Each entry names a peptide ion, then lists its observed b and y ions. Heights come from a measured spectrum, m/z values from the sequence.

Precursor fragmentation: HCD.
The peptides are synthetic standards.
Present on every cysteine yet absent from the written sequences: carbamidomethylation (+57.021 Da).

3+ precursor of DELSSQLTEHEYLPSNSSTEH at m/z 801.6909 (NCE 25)
156.077 [15] "y1+"
245.077 [77] "b2+"
285.119 [2] "y2+"
358.161 [21] "b3+"
386.167 [3] "y3+"
429.683 [75] "y8++"
445.193 [10] "b4+"
473.199 [3] "y4+"
486.225 [9] "y9++"
532.225 [2] "b5+"
560.231 [4] "y5+"
570.762 [1] "b10++"
632.278 [2] "y11++"
635.283 [9] "b11++"
660.284 [4] "b6+"
674.274 [6] "y6+"
700.807 [6] "y12++"
716.815 [11] "b12++"
761.306 [10] "y7+"
765.329 [3] "y13++"
773.357 [15] "b13++"
773.368 [15] "b7+"
815.853 [17] "y14++"
858.359 [100] "y8+"
872.395 [11] "y15++"
874.415 [1] "b8+"
936.424 [9] "y16++"
971.443 [14] "y9+"
979.940 [32] "y17++"
1023.456 [81] "y18++"
1079.998 [36] "y19++"
1134.506 [4] "y10+"
1263.549 [2] "y11+"
1269.559 [5] "b11+"
1432.623 [5] "b12+"
1545.707 [2] "b13+"

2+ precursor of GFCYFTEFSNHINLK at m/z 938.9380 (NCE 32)
147.113 [28] "y1+"
205.097 [23] "b2+"
260.197 [18] "y2+"
365.128 [100] "b3+"
374.240 [34] "y3+"
487.324 [16] "y4+"
528.191 [12] "b4+"
624.383 [21] "y5+"
675.346 [9] "y11++"
738.426 [15] "y6+"
756.878 [9] "y12++"
825.458 [42] "y7+"
836.893 [15] "y13++"
972.526 [44] "y8+"
1101.569 [36] "y9+"
1202.616 [72] "y10+"
1349.685 [58] "y11+"
1512.748 [34] "y12+"

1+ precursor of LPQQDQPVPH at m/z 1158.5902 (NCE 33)
156.077 [8] "y1+"
211.144 [5] "b2+"
253.130 [87] "y2+"
449.251 [32] "y4+"
467.261 [12] "b4+"
577.309 [8] "y5+"
582.288 [30] "b5+"
692.336 [16] "y6+"
710.347 [80] "b6+"
807.400 [22] "b7+"
820.395 [9] "y7+"
906.468 [100] "b8+"
1045.506 [24] "y9+"

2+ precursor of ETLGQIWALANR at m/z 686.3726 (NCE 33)
175.119 [7] "y1+"
231.098 [12] "b2+"
289.162 [8] "y2+"
344.182 [3] "b3+"
360.199 [22] "y3+"
365.703 [1] "y6++"
401.203 [2] "b4+"
422.245 [1] "y7++"
473.283 [19] "y4+"
529.262 [5] "b5+"
544.320 [40] "y5+"
571.327 [1] "y10++"
642.346 [3] "b6+"
730.399 [100] "y6+"
828.425 [1] "b7+"
843.484 [48] "y7+"
899.462 [1] "b8+"
971.542 [15] "y8+"
1012.546 [3] "b9+"
1028.564 [44] "y9+"
1141.648 [12] "y10+"

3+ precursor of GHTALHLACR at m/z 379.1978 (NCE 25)
175.119 [8] "y1+"
195.088 [58] "b2+"
203.597 [1] "y3++"
260.139 [5] "y4++"
296.135 [7] "b3+"
309.161 [38] "b6++"
328.668 [50] "y5++"
335.150 [12] "y2+"
365.703 [6] "b7++"
367.172 [14] "b4+"
385.211 [19] "y6++"
401.222 [2] "b8++"
406.187 [92] "y3+"
420.729 [14] "y7++"
471.253 [72] "y8++"
480.257 [26] "b5+"
519.271 [100] "y4+"
539.782 [1] "y9++"
617.315 [9] "b6+"
656.330 [18] "y5+"
769.414 [5] "y6+"
840.451 [1] "y7+"

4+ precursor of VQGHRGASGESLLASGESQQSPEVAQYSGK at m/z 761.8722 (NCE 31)
147.113 [10] "y1+"
204.134 [12] "y2+"
228.134 [13] "b2+"
291.166 [23] "y3+"
397.207 [5] "b8++"
454.230 [24] "y4+"
455.241 [12] "b14+++"
489.748 [41] "y9++"
533.264 [12] "y10++"
533.755 [52] "b11++"
582.288 [24] "y5+"
590.297 [74] "b12++"
646.839 [69] "b13++"
653.325 [39] "y6+"
661.323 [5] "y12++"
682.357 [55] "b14++"
725.873 [18] "b15++"
752.394 [30] "y7+"
754.384 [19] "b16++"
818.906 [28] "b17++"
841.387 [5] "y16++"
862.422 [19] "b18++"
881.436 [12] "y8+"
926.451 [15] "b19++"
978.489 [100] "y9+"
990.480 [13] "b20++"
1033.996 [8] "b21++"
1065.521 [44] "y10+"
1066.502 [33] "b11+"
1179.587 [24] "b12+"
1193.580 [8] "y11+"
1292.671 [10] "b13+"
1363.708 [8] "b14+"

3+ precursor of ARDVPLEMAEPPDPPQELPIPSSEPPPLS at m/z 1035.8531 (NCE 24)
316.187 [7] "y3+"
413.239 [19] "y4+"
442.241 [4] "b4+"
510.292 [100] "y5+"
711.340 [2] "b13++"
781.420 [6] "b7+"
910.452 [16] "y9+"
912.461 [4] "b8+"
936.943 [4] "b17++"
983.498 [8] "b9+"
993.485 [10] "b18++"
1023.536 [2] "y10+"
1042.012 [2] "b19++"
1098.554 [15] "b20++"
1112.541 [69] "b10+"
1120.589 [7] "y11+"
1298.634 [17] "b24++"
1347.160 [3] "b25++"
1421.673 [16] "b13+"
1587.826 [2] "y15+"
1684.879 [2] "y16+"